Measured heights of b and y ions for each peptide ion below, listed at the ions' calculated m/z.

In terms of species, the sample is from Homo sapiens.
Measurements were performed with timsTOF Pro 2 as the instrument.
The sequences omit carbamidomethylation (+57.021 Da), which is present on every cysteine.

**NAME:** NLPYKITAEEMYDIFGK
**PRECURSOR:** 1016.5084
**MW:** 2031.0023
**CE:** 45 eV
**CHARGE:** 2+
mass	relative abundance	Annotation
204.134	65	y2
325.187	67	b3
351.203	92	y3
464.287	42	y4
488.250	39	b4
579.314	63	y5
616.345	30	b5
729.429	100	b6
742.377	13	y6
830.477	16	b7
1030.557	28	b9
1131.503	12	y9
1202.540	31	y10
1303.588	49	y11
1416.672	17	y12
1544.766	16	y13
1568.730	12	b13
END

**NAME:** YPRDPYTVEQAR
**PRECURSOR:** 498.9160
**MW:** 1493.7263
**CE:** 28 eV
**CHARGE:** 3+
mass	relative abundance	Annotation
175.119	76	y1
266.629	23	b4++
301.666	100	y5++
374.215	24	y3
503.257	83	y4
532.251	43	b4
602.326	50	y5
625.296	38	b10++
629.304	37	b5
666.339	27	y11++
703.373	56	y6
792.367	33	b6
992.484	22	b8
1078.516	10	y9
END

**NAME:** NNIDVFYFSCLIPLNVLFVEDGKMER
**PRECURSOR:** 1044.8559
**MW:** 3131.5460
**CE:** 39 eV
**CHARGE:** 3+
mass	relative abundance	Annotation
342.177	72	b3
457.204	72	b4
556.273	48	b5
661.842	63	y11++
703.341	37	b6
735.345	63	y6
823.932	49	y14++
866.404	44	b7
880.474	15	y15++
937.016	17	y16++
1013.473	30	b8
1017.032	32	y17++
1060.548	99	y18++
1100.505	14	b9
1110.525	15	y9
1134.082	65	y19++
1215.613	100	y20++
1289.148	76	y21++
1338.682	72	y22++
1396.195	15	y23++
1646.857	30	y14
END